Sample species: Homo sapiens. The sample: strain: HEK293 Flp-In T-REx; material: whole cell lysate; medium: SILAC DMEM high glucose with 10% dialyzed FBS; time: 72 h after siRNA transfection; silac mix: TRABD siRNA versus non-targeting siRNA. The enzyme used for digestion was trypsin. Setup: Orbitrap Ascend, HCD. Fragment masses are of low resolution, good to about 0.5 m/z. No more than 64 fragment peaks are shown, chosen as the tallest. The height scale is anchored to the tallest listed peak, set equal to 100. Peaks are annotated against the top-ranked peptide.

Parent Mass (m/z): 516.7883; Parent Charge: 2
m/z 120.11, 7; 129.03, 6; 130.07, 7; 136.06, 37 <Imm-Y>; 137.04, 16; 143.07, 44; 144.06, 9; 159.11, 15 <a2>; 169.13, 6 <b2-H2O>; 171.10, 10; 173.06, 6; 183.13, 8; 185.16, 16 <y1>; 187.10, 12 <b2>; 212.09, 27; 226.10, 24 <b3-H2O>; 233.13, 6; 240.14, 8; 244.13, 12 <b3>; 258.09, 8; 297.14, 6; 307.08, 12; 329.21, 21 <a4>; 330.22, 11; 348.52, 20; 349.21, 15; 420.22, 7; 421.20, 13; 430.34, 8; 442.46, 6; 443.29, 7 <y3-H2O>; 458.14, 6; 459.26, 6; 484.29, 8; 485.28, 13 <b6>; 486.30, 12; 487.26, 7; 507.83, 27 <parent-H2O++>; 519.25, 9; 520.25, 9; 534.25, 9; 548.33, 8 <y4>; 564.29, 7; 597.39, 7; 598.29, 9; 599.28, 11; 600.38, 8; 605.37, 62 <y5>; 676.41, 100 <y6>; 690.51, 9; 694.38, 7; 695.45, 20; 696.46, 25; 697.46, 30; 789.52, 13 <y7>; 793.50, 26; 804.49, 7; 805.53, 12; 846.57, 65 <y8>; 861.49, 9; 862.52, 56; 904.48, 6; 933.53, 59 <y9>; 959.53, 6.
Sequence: VSGLAGSIYR(+10) [0.99]
Modified residues: a heavy SILAC label on R10; Formula: C39[13C]6H75N9[15N]4O14; Calculated monoisotopic mass: 1031.5639 Da; Error: -1.8 ppm; Share of listed intensity explained: 46%; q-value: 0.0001; Observed mass: 1031.562 Da